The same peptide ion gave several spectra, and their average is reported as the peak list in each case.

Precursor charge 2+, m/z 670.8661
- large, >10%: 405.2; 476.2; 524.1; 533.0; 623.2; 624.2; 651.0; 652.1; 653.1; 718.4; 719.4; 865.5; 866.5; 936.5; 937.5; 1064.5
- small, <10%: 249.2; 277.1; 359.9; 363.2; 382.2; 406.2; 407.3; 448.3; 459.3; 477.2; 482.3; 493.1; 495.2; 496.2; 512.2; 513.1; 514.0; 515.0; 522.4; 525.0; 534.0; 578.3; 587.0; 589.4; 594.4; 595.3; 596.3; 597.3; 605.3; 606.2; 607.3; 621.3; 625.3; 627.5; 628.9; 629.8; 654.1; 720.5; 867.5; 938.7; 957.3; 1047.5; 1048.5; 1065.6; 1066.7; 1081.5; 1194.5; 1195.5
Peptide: YLQAFPVDFIK 99%
Mods: none
Formula: C67H97N13O16
Calculated mass: 1339.7176 Da
Bond coverage: 10 of 10
Source protein: Cyclic di-GMP phosphodiesterase PdeL (pdeL, P21514)
Fragment ions:
- y3, 407.3
- y4, 522.4
- y5, 621.3
- y6, 718.4
- y6^2, 359.9
- y7, 865.5
- y8, 936.5
- y9, 1064.5
- y9^2, 533.0
- y10^2, 589.4
- b2, 277.1
- b3, 405.2
- b4, 476.2
- b5, 623.2
- b9, 1081.5
- b10, 1194.5
- y9-NH3, 1047.5
- b4-NH3, 459.3
- b5-H2O, 605.3
- b5-NH3, 606.2
- a2, 249.2
- a4, 448.3
- a5, 595.3
- b3 iso1, 406.2
- b4 iso1, 477.2
- b5 iso1, 624.2
- y6 iso1, 719.4
- y7 iso1, 866.5
- y8 iso1, 937.5
- y9-NH3 iso1, 1048.5
- y9 iso1, 1065.6
- b10 iso1, 1195.5

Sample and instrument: The sample was prepared from Escherichia coli. Peptide fragmentation: CID. Low-resolution MS/MS; allow 0.5 m/z on fragment masses.